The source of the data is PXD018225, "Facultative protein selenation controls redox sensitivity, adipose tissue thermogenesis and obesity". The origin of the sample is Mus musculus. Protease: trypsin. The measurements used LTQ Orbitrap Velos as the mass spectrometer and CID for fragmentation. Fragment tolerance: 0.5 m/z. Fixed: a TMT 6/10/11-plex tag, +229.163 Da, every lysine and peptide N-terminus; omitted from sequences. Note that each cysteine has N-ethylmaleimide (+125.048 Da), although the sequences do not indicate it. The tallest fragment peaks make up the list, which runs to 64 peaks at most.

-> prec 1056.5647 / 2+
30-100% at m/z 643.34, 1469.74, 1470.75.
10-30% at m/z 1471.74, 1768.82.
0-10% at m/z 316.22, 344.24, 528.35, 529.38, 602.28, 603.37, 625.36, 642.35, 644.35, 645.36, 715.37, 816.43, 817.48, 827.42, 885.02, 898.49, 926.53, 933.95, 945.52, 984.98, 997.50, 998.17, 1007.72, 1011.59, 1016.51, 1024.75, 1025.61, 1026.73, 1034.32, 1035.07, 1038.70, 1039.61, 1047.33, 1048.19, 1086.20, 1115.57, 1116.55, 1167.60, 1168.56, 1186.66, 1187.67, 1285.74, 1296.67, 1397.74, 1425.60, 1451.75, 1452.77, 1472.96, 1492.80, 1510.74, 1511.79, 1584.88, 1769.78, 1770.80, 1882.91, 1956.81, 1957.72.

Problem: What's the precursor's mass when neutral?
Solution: 2111.115 Da, the result of (m/z minus 1.00728) times 2.

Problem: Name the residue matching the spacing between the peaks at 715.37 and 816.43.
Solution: The peaks are 101.06 apart, matching threonine (T) with residue mass 101.05.

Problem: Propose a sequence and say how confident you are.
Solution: NPSDPSVAGLETIPTATGR (confident)

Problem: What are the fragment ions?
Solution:
  602.28 y_6
  715.37 y_7
  816.43 y_8
  945.52 y_9
  1115.57 y_11
  1186.66 y_12
  1469.74 y_15
  1768.82 y_18
  885.02 y_18^2
  344.24 b_1
  528.35 b_3
  643.34 b_4
  827.42 b_6
  926.53 b_7
  997.50 b_8
  1167.60 b_10
  1296.67 b_11
  1397.74 b_12
  1510.74 b_13
  1451.75 y_15-18
  1492.80 b_13-18
  529.38 b_3 iso1
  603.37 y_6 iso1
  644.35 b_4 iso1
  817.48 y_8 iso1
  1116.55 y_11 iso1
  1187.67 y_12 iso1
  1470.75 y_15 iso1
  1511.79 b_13 iso1
  1769.78 y_18 iso1

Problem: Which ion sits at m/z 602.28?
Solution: What appears at m/z 602.28 is y_6, namely the last 6 residues (PTATGR), charge 1+.

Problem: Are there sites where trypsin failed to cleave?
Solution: There are none.

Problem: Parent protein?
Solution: Delta(14)-sterol reductase TM7SF2 (Tm7sf2, Q71KT5), residues 317 to 335.